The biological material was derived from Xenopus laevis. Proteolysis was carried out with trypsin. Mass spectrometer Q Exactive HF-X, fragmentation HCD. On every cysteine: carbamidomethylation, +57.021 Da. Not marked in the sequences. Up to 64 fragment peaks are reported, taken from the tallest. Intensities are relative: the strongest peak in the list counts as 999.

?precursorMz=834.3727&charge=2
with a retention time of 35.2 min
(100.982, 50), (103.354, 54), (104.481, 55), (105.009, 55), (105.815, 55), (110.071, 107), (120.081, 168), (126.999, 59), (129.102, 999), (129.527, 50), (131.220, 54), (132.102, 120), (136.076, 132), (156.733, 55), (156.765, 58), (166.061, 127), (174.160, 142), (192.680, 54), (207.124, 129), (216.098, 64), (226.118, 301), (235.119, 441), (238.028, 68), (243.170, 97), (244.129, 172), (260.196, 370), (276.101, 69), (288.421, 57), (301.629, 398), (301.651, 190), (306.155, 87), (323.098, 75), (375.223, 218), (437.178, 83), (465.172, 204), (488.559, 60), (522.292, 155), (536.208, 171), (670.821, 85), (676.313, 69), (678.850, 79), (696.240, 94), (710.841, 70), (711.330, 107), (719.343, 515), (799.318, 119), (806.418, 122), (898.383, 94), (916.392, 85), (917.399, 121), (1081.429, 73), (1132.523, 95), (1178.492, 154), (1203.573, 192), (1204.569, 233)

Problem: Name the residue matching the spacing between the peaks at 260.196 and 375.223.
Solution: The separation is 115.027, consistent with aspartate (D) at residue mass 115.027.

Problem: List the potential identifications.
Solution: DDPHACYSTVFDKL [0.99]

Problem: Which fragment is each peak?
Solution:
110.071 → immonium H
120.081 → immonium F
132.102 → y1
136.076 → immonium Y
243.170 → y2-NH3
260.196 → y2
306.155 → int PHA
375.223 → y3
437.178 → a4
465.172 → b4
522.292 → y4
536.208 → b5
670.821 → y11^2
696.240 → b6
719.343 → y12^2
1132.523 → y9
1203.573 → y10
1204.569 → y10 13C

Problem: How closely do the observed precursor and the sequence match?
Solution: Calc. m/z 834.3721, error +0.7 ppm.

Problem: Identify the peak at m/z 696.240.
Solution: The ion at m/z 696.240 is b6, corresponding to the first 6 residues (DDPHAC), charge 1+.

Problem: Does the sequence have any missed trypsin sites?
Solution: It contains 1, located after K13.

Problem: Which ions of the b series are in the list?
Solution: b4, b5 and b6.